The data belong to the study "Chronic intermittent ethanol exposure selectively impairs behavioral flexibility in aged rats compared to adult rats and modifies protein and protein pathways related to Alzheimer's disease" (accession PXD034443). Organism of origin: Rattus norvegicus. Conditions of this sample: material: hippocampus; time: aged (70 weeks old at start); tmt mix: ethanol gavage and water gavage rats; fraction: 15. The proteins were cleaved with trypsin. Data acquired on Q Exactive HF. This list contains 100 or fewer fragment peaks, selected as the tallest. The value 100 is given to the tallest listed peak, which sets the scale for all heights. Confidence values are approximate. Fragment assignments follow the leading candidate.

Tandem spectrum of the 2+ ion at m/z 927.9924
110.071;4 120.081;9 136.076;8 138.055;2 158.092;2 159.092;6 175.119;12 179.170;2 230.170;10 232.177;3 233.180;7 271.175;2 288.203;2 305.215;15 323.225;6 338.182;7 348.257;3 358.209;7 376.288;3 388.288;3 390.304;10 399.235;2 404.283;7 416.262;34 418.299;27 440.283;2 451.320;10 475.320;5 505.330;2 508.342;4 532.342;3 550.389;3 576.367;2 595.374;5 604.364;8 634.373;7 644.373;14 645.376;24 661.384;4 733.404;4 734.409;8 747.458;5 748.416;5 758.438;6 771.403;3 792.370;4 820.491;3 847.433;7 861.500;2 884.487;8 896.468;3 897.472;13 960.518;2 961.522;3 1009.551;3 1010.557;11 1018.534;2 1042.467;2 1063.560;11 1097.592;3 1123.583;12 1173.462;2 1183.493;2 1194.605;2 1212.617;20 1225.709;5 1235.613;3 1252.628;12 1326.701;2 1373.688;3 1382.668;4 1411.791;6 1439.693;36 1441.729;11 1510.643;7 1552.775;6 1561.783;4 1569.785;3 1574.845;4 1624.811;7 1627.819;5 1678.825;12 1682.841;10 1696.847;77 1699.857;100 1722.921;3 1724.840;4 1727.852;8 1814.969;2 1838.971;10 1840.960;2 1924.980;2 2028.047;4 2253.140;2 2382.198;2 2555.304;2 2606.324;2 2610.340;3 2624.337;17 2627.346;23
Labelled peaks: 416.262 is y3; 418.299 is b1; 305.215 is intact tag; 644.373 is y5; 175.119 is y1; 390.304 is a1; 604.364 is b3; 136.076 is immonium Y; 475.320 is b2; 733.404 is b4; 896.468 is b5; 1009.551 is b6; 158.092 is y1-17; 288.203 is y2; 271.175 is y2-17; 576.367 is a3; 399.235 is y3-17
Best hit: [TMTpro]-IGEEYISDLDQLR
Conf.: very high, 99%
Mods: a TMTpro tag on the N-terminus
Theoretical neutral mass: 1853.9695 Da
Precursor error: +0.4 ppm
Matched intensity: 18%
Bond coverage: 10 of 12
Residues the ladder does not order: S7-D8, L9-D10